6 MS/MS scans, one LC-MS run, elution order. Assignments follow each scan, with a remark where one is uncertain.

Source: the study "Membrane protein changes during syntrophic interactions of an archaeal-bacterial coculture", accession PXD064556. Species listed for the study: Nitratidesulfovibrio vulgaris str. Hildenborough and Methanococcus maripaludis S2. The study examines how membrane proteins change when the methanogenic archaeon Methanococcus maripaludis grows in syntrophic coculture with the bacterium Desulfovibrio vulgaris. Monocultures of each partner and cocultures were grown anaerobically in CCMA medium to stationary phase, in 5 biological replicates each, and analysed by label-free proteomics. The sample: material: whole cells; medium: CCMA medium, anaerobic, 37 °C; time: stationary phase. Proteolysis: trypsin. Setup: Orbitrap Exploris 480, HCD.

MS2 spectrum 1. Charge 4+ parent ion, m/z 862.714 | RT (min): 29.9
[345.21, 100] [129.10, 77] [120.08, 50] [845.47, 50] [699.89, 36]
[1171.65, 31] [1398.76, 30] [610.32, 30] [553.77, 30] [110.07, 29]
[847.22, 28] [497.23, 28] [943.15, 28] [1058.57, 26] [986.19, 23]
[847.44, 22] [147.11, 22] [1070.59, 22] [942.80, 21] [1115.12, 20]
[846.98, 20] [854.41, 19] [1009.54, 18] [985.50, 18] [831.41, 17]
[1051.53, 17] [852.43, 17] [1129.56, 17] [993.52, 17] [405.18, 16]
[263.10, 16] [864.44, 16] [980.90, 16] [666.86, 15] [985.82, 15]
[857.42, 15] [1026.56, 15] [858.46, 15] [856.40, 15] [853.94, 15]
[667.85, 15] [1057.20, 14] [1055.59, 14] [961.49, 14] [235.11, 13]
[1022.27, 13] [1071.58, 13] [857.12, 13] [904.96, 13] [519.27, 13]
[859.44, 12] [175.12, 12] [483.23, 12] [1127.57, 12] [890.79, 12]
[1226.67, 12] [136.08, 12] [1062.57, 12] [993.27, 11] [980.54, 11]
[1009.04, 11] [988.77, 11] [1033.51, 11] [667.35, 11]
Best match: M[Oxidation]HSHPLHHLLIVDDFLKPEEAGTLRVDAIK - moderate, 65%; else M[Oxidation]HSHPLHHLLIVDDFLKPEEAGTLRVEGIK - very low, 10%
Fragment annotation for the first candidate: 110.07 (imm(H)), 120.08 (imm(F)), 129.10 (y1-H2O), 147.11 (y1), 497.23 (b8²⁺), 553.77 (b9²⁺), 610.32 (b10²⁺), 666.86 (b11²⁺), 699.89 (y13²⁺), 831.41 (b14²⁺), 856.40 (b7), 858.46 (p-NH3⁴⁺), 904.96 (b15²⁺), 961.49 (b16²⁺), 980.54 (y26³⁺), 1009.04 (y18²⁺), 1009.54 (y18²⁺+i), 1058.57 (y19²⁺), 1115.12 (y20²⁺), 1171.65 (y21²⁺), 1398.76 (y13)

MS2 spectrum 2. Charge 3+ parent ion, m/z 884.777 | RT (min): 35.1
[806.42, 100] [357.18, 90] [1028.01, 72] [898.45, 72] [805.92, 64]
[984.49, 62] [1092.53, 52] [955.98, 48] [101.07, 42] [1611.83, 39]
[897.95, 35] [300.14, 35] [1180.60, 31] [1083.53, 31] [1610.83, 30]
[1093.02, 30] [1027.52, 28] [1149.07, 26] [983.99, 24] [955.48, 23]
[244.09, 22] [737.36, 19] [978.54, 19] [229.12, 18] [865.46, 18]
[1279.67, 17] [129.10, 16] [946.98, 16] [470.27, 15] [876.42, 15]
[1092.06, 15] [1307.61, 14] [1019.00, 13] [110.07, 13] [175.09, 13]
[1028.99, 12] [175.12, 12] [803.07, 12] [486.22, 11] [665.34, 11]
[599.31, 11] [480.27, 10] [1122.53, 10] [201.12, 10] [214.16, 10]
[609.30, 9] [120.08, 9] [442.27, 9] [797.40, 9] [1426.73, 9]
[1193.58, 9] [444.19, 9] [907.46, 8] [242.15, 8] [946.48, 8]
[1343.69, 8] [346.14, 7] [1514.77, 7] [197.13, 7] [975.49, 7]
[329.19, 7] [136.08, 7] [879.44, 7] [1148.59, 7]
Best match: LDQLESGPW[Oxidation]PSFVSDIKQEAAYR - moderate, 65%; else LDQLESGP[Oxidation]WPSFVSDIKQEAAYR - very low, 10%
Positional isomers that this scan does not fully resolve.
Fragment annotation for the first candidate: 101.07 (imm(Q)), 120.08 (imm(F)), 136.08 (imm(Y)), 175.12 (y1), 201.12 (a2), 214.16 (int. QL-CO), 229.12 (b2), 242.15 (int. QL), 244.09 (int. DQ), 300.14 (int. PW[Oxidation]), 329.19 (a3), 357.18 (b3), 442.27 (a4), 444.19 (int. SGPW[Oxidation]), 470.27 (b4), 480.27 (y4), 486.22 (int. DQLE), 599.31 (b5), 609.30 (y5), 737.36 (y6), 797.40 (y14-NH3²⁺), 805.92 (y14²⁺), 806.42 (y14²⁺+i), 865.46 (y7), 897.95 (y15-H2O²⁺), 898.45 (y15-NH3²⁺), 946.48 (y16-H2O²⁺), 946.98 (y16-NH3²⁺), 955.48 (y16²⁺), 955.98 (y16²⁺+i), 978.54 (y8), 983.99 (y17²⁺), 1019.00 (y18-NH3²⁺), 1027.52 (y18²⁺), 1083.53 (y19-NH3²⁺), 1148.59 (y20²⁺), 1149.07 (b21-H2O²⁺), 1180.60 (y10), 1279.67 (y11), 1426.73 (y12), 1610.83 (y14), 1611.83 (y14+i)

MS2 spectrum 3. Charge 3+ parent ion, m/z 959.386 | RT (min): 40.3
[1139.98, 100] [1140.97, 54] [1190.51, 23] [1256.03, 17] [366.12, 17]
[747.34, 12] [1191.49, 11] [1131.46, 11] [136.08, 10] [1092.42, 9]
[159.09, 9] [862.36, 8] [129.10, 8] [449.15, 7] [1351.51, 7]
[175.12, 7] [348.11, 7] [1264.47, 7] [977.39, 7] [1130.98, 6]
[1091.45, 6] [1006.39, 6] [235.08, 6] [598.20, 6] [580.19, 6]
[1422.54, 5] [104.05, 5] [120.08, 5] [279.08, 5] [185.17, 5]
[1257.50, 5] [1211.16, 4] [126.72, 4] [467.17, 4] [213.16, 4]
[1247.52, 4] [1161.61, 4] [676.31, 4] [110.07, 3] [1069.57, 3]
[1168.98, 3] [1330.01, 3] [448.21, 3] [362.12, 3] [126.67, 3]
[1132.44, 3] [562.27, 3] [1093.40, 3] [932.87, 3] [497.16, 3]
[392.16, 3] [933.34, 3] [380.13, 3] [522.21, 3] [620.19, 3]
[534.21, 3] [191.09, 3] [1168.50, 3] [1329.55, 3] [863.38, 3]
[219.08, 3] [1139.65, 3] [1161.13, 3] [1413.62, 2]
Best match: none found

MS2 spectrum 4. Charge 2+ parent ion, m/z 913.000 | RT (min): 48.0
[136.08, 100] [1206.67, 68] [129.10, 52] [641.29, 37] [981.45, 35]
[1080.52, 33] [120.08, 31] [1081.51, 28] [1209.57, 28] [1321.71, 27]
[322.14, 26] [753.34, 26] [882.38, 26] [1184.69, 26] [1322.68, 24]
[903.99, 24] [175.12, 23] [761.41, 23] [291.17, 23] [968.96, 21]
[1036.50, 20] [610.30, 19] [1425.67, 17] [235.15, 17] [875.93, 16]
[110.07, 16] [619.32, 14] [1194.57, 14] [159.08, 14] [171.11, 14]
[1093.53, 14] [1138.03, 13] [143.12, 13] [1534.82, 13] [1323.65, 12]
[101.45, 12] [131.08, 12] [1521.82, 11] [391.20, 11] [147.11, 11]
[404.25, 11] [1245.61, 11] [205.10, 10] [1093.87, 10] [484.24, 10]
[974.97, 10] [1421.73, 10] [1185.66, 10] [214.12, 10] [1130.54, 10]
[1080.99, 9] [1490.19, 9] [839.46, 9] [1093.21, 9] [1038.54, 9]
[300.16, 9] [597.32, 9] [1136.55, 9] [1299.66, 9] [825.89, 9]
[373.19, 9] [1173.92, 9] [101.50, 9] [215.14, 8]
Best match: FGVSLDPATEVIGLIGSK with a sodium ion in place of a proton (+21.982 Da) (unlocalised) - high, 90%
Fragment annotation: 120.08 (imm(F)), 129.10 (y1-H2O), 147.11 (y1), 205.10 (b2), 291.17 (y3), 373.19 (b4-H2O), 391.20 (b4), 404.25 (y4), 619.32 (b6), 761.41 (y15²⁺), 839.46 (y17²⁺), 903.99 (p-H2O²⁺), 1206.67 (y12), 1321.71 (y13), 1421.73 (b14), 1521.82 (y15), 1534.82 (b15)

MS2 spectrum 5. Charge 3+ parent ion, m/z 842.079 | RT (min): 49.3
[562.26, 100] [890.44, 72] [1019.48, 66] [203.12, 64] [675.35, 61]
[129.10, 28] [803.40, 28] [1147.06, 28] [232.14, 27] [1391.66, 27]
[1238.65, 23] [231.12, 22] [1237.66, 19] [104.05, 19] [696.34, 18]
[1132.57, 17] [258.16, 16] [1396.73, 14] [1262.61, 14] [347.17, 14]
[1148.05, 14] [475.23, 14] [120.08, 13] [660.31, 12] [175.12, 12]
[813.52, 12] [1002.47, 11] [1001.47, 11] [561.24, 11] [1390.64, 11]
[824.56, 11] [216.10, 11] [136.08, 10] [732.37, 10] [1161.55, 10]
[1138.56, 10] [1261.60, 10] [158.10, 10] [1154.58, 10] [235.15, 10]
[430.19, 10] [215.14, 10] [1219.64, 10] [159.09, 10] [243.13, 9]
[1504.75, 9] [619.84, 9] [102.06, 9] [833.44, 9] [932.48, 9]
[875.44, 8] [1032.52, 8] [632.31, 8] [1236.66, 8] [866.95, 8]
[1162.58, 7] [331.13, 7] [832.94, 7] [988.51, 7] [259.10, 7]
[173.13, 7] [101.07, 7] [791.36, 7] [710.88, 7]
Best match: MVSENVMKTIEEIESQISQDGR isolated at M+1 - very high, 99%
Fragment annotation: 101.07 (imm(Q)), 102.06 (imm(E)), 104.05 (imm(M)), 175.12 (y1), 203.12 (a2), 215.14 (int. TI), 216.10 (int. SQ), 231.12 (b2), 232.14 (y2), 243.13 (int. IE), 259.10 (int. EE), 331.13 (int. SEN), 347.17 (y3), 430.19 (int. VSEN), 475.23 (y4), 561.24 (b5), 562.26 (y5), 632.31 (a6), 660.31 (b6), 675.35 (y6), 696.34 (b12²⁺), 791.36 (b7), 803.40 (y7), 866.95 (y15²⁺), 890.44 (y8), 932.48 (y16²⁺), 1001.47 (y9-H2O), 1002.47 (b9-H2O), 1019.48 (y9), 1132.57 (y10), 1138.56 (y20-NH3²⁺), 1147.06 (y20²⁺), 1261.60 (y11), 1262.61 (b11), 1390.64 (y12), 1391.66 (b12), 1504.75 (b13)

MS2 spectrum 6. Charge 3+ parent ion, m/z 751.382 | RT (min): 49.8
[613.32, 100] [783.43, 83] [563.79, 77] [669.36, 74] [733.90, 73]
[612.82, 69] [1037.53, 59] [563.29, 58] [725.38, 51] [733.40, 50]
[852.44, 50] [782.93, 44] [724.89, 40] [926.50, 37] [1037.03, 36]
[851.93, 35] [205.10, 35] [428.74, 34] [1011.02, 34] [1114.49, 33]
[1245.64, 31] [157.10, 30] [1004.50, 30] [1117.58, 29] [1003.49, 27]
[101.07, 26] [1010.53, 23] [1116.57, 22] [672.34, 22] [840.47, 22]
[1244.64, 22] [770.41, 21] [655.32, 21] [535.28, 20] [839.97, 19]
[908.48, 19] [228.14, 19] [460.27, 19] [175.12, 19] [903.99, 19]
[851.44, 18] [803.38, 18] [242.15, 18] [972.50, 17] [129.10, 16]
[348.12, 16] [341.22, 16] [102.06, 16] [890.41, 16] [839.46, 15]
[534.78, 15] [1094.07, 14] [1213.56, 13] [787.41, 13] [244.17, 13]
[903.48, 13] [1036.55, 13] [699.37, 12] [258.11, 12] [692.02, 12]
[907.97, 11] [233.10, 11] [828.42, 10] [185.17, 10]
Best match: TMDVNAFVVDVLGVTPAADAPK with a sodium ion in place of a proton (+21.982 Da) (unlocalised) - low, 40%
Fragment annotation: 129.10 (y1-H2O), 205.10 (a2), 233.10 (b2), 244.17 (y2), 348.12 (b3), 669.36 (y7), 770.41 (y8), 903.48 (y18²⁺), 903.99 (y18²⁺+i), 908.48 (y10-H2O), 926.50 (y10), 1010.53 (y20²⁺), 1114.49 (b10), 1213.56 (b11)